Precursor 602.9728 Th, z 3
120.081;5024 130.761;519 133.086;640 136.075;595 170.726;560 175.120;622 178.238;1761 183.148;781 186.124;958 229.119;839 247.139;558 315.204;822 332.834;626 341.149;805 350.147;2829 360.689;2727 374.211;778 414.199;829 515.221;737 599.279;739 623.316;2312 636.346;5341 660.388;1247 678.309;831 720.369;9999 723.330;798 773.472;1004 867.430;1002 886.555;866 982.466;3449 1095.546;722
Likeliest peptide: GQDLNALLDFPSQFNK
Assignment confidence: fairly high, 90%
Modifications: none | Molecular formula: C81H123N21O26 | Calculated mass: 1805.8948 Da | Intensity explained: 54% | Bond coverage: 7 of 15 | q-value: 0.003 | Specificity: one end was not made by the enzyme
Ions assigned: F immonium at 120.081, int(DL) at 229.119, y6++ at 360.689, b4 at 414.199, b6 at 599.279, y5 at 623.316, y6 at 720.369, y7 at 867.430, y8 at 982.466, y9 at 1095.546

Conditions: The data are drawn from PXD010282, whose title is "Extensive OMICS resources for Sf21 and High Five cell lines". Species in the dataset: Spodoptera frugiperda and Trichoplusia ni. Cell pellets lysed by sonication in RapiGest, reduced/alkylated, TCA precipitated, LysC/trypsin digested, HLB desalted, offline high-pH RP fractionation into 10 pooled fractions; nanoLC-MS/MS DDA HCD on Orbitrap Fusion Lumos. Sample conditions: strain: High Five; material: cells; extract: tryptic peptides, high pH reversed-phase prefractionated; method: MaxQuant Andromeda peak list, HCD FTMS. The protein sample was treated with trypsin for digestion. Note that fragments of known charge are reported as if singly charged.